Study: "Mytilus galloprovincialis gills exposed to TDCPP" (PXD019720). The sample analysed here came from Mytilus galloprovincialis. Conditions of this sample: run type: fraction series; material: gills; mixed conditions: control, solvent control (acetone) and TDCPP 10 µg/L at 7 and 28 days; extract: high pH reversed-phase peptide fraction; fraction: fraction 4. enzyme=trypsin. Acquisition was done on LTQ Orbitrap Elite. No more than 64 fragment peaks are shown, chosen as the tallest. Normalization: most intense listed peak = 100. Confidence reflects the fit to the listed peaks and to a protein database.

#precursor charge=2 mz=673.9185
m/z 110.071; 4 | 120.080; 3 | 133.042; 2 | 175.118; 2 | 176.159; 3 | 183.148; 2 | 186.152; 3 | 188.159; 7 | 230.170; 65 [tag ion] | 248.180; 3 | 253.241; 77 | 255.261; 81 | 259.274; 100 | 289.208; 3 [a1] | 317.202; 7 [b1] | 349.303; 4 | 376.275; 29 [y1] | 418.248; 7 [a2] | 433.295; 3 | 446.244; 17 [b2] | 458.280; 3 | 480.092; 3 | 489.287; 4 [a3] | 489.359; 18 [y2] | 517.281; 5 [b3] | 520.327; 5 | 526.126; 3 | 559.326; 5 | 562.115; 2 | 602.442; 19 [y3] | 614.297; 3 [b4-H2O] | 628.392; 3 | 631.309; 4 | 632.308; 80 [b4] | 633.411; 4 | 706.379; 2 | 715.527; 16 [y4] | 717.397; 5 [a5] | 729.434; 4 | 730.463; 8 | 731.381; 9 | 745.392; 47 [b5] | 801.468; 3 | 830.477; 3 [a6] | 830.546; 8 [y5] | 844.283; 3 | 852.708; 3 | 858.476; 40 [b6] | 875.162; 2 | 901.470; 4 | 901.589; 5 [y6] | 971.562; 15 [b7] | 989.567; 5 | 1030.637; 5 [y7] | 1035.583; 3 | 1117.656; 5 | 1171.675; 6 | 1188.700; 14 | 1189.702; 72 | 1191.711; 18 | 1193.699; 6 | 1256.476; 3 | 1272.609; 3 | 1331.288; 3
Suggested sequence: [TMT6plex]-SEADILLK[TMT6plex] (prob. 99%)
Mods: a TMT 6/10/11-plex tag on the N-terminus and a TMT 6/10/11-plex tag on K8
Molecular formula: C55[13C]8H109N11[15N]2O18
Theoretical neutral mass: 1345.8223 Da
Error: +0.1 ppm
Explained intensity: 44%
Protein: Peptidase M24 domain-containing protein (MGAL_10B088931, A0A8B6DFV3)
Position in protein: 93-100
Taxon: Mytilus galloprovincialis
Residues the ladder does not order: none